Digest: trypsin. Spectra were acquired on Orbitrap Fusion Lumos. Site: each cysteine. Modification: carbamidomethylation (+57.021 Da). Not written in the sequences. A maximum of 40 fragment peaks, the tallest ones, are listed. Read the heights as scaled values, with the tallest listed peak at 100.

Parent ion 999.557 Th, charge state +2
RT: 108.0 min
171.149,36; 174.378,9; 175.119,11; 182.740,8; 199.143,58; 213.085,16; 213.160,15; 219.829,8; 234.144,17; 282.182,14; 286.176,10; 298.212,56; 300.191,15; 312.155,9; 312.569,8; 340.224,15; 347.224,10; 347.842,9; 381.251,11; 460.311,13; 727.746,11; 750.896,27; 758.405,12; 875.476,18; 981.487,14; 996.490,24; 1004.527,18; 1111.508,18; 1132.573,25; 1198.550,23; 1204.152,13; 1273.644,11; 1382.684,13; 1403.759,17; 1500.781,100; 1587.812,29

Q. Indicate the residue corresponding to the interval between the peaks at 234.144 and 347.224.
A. Difference 113.080, in line with leucine or isoleucine (L/I) (residue mass 113.084).

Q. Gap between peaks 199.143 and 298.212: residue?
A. Gap: 99.069 | Match: valine (V) | Residue mass: 99.068

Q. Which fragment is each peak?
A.
y2: 234.144
y3: 347.224
y4: 460.311
y8: 875.476
y9: 1004.527
y10: 1132.573
y14: 1500.781
y14(2+): 750.896
y15: 1587.812
b2: 199.143
b3: 298.212
a2: 171.149
int VL: 213.160
int VLS-18: 282.182
int ATL: 286.176
int VLS: 300.191

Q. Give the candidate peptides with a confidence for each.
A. VVVLSPGTLQEDQATLLSK
Confidence in the match: confident
Other candidates: n/a

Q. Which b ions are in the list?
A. b2 and b3.

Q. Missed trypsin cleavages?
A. There are none.